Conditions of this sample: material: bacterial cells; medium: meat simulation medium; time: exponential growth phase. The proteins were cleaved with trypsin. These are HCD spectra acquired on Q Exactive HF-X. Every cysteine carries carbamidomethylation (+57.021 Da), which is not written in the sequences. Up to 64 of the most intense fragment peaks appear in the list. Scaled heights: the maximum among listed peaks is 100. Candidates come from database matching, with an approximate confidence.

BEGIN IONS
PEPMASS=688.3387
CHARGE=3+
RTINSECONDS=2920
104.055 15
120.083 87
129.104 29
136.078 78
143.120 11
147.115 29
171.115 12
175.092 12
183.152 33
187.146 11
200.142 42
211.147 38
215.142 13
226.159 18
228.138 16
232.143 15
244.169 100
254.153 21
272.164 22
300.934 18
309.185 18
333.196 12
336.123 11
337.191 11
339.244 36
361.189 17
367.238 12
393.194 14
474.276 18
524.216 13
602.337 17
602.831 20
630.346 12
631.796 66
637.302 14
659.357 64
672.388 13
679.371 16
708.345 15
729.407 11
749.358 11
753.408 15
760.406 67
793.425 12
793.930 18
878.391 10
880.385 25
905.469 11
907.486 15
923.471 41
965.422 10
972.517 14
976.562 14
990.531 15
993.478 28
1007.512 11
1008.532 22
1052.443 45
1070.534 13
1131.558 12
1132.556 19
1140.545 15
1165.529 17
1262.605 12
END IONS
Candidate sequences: {"EEHQIAN[+0.9840]GLFYTGQLEGR": 0.95}
Modifications: deamidation on N7; Error: +9.0 ppm; Intensity explained: 36%; Cleavages seen: 12 of 17; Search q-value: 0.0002; Species: Brochothrix thermosphacta; Observed mass: 2061.994 Da
Fragment annotation: y2 +GR 232.143 | y3 +E 361.189 | y4 +L 474.276 | y5 +Q 602.337 | y6 +G 659.357 | y7 +T 760.406 | y8 +Y 923.471 | y9 +F 1070.534 | b4 524.216 | b5 +I 637.302 | b6 +A 708.345 | b8 +N[+0.9840]G 880.385 | b9 +L 993.478 | b10 +F 1140.545 | y8-H2O 905.469 | imm(F) 120.083 | imm(Y) 136.078